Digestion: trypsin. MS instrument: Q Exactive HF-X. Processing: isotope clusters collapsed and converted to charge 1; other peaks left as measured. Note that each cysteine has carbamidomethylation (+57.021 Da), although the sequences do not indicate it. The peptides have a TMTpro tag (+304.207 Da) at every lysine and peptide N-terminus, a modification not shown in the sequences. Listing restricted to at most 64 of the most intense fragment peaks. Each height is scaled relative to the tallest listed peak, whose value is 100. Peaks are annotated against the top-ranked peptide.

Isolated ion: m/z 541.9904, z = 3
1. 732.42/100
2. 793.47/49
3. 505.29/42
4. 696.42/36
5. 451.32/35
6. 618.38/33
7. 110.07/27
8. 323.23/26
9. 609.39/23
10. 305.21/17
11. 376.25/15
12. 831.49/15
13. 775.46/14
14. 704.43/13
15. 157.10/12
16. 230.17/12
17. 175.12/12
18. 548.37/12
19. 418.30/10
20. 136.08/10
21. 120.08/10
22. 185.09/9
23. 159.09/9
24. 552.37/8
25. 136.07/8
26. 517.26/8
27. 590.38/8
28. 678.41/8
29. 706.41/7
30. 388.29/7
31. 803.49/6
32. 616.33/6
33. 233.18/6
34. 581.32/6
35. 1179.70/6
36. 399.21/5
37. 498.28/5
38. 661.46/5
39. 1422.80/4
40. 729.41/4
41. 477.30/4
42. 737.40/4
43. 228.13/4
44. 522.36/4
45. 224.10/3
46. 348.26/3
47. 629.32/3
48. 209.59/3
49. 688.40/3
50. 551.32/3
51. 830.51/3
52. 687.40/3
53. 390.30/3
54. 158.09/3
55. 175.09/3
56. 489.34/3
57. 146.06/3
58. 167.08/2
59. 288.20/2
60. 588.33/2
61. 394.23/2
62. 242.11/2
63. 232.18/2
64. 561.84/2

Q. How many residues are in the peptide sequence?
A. Its length is 10 residues.

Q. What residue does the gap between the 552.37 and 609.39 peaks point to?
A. Between the peaks lies a gap of 57.02, matching glycine (G), for which the residue mass is 57.02.

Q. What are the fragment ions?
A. 157.10 = internal PS-CO | 167.08 = internal PS-H2O | 185.09 = internal PS | 224.10 = internal PSG-H2O | 228.13 = internal LN | 242.11 = internal PSG | 305.21 = intact tag | 348.26 = a1 | 376.25 = b1 | 451.32 = y1 | 477.30 = a2 | 505.29 = b2 | 552.37 = y2 | 590.38 = a3 | 609.39 = y3 | 618.38 = b3 | 678.41 = y4-H2O | 696.42 = y4 | 704.43 = a4 | 732.42 = b4 | 775.46 = y5-H2O | 793.47 = y5 | 803.49 = a5 | 831.49 = b5

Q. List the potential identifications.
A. AELNVPSGTK
Match confidence: secure
Other possibilities: none close

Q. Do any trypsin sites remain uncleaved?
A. It has none.

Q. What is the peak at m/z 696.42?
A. For m/z 696.42, the assignment is y4: the last 4 residues (SGTK), charge 1+.

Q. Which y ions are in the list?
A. y1, y2, y3, y4 and y5.